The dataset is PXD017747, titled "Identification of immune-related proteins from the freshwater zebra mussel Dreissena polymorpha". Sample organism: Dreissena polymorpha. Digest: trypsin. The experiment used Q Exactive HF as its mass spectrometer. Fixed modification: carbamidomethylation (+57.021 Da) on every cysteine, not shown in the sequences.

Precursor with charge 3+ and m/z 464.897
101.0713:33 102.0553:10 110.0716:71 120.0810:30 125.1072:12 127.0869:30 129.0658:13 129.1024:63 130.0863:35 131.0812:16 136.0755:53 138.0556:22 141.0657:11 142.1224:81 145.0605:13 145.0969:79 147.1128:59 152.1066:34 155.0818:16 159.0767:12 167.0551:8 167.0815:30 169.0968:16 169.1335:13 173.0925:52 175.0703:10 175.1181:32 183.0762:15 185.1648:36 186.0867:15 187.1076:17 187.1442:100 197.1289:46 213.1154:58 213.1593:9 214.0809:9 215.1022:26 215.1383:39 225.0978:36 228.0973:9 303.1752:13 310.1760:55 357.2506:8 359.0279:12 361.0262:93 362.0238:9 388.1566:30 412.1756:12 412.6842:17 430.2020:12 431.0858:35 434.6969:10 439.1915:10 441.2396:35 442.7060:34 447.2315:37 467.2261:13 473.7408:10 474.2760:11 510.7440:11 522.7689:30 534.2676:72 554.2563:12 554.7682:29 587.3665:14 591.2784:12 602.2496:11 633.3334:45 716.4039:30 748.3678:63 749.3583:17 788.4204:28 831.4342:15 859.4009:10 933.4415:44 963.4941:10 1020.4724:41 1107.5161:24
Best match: LTASSGQDVSHYK
Match confidence: high
Close rivals: none in contention
PTMs: none | Elemental formula: C59H93N17O22 | Theoretical neutral mass: 1391.6681 Da | Share of listed intensity explained: 42% | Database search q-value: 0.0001 | From protein: Fibrinogen C-terminal domain-containing protein (DPMN_157166, A0A9D4EEY0)
Ion assignments:
101.07	Q immonium
110.07	H immonium
129.10	y1-H2O
130.09	y1-NH3
136.08	Y immonium
147.11	y1
187.14	a2
197.13	b2-H2O
215.14	b2
310.18	y2
430.20	y3-NH3
439.19	int. DVSH
447.23	y3
467.23	y8 2+
510.74	y9 2+
534.27	y4
554.26	y10 2+
633.33	y5
748.37	y6
859.40	b9
933.44	y8
1020.47	y9
1107.52	y10